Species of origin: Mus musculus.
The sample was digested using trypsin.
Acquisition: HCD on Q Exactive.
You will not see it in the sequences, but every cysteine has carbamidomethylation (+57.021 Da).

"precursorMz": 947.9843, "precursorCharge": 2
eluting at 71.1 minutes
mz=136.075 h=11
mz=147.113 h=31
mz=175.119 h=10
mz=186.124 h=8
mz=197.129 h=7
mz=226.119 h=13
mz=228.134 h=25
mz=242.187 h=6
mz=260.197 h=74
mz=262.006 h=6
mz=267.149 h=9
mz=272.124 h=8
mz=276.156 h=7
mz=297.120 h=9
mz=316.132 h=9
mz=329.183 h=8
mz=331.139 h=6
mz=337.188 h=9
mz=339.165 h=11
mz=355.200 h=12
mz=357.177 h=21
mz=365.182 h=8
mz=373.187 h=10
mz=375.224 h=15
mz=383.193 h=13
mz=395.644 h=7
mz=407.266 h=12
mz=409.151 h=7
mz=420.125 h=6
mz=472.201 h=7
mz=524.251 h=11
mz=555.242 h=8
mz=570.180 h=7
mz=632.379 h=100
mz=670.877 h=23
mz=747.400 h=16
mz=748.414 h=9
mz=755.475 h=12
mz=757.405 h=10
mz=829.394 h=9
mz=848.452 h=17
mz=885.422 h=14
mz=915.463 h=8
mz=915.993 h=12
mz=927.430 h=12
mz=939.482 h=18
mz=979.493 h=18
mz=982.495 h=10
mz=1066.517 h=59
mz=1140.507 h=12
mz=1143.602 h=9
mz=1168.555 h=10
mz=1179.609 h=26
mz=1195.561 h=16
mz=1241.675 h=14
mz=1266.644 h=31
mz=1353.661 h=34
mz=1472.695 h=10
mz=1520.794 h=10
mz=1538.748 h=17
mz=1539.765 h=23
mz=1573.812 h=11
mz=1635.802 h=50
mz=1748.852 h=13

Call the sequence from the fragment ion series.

In neutral form, the 2+ precursor at m/z 947.9843 has a mass of 1893.954 Da.

y-ion ladder, read starting at the C-terminus, from H2O plus a proton (19.018):
y1 147.113: +128.095 = K
y2 260.197: +113.084 = L/I
y3 407.266: +147.069 = F
y5 632.379: +225.113 = a gap (could be P + Q, in either order)
y6 747.400: +115.021 = D
y7 848.452: +101.052 = T
y8 979.493: +131.041 = M
y9 1066.517: +87.024 = S
y10 1179.609: +113.092 = L/I
y11 1266.644: +87.035 = S
y12 1353.661: +87.017 = S
y14 1538.748: +185.087 = a gap (could be A + N, or G + Q, in either order)
Mass difference, last y ion to MH+: 356.21 = an open gap

Reading from the N-terminal end, the b series starts at a proton (1.007):
b(n) 228.134: +227.127 = a gap (could be A + R, or L/I + N, or Q + V, in either order)
b(n) 357.177: +129.043 = E
b(n) 829.394: +472.217 = an open gap

Sequence with mass gaps: [227.127]E[185.087]SSLSMTD[225.113]FLK. L stands for leucine or isoleucine, which have the same mass.

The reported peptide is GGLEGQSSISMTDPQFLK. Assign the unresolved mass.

Gap 227.127 -> GGL (227.127)
Gap 185.087 -> GQ (185.080)
Gap 225.113 -> PQ (225.111)
The whole peptide comes to 1893.914 Da, against 1893.954 measured.

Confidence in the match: fairly confident
Explained peaks: y1 at 147.11, internal PQ at 226.12, b3 at 228.13, y2-H2O at 242.19, y2 at 260.20, a4 at 329.18, b4-H2O at 339.17, b4 at 357.18, internal PQF at 373.19, y3 at 407.27, b6-H2O at 524.25, y5 at 632.38, y6 at 747.40, b9 at 829.39, y7 at 848.45, y8 at 979.49, y9 at 1066.52, y10 at 1179.61, y11 at 1266.64, y12 at 1353.66, y14 at 1538.75, y14 isotope at 1539.77